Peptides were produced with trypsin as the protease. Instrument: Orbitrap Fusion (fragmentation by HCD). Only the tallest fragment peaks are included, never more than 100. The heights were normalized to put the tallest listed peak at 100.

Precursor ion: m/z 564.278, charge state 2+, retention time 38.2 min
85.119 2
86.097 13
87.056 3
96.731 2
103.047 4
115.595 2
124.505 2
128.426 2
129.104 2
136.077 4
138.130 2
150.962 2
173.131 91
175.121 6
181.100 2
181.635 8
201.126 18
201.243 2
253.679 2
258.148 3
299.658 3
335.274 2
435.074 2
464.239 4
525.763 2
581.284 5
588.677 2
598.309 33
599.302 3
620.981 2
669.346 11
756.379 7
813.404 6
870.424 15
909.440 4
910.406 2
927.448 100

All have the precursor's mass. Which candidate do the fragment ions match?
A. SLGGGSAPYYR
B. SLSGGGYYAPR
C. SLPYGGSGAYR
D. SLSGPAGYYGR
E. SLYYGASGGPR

A = SLGGGSAPYYR. A count of matched b and y ions gives 9 for A, 4 for B, 3 for C, 3 for D and 3 for E.

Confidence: very high
Peak identities:
175.121 → y1
598.309 → y4
669.346 → y5
756.379 → y6
813.404 → y7
870.424 → y8
927.448 → y9
201.126 → b2
258.148 → b3
581.284 → y4-17
909.440 → y9-18
910.406 → y9-17
173.131 → a2
86.097 → Imm-L/I
136.077 → Imm-Y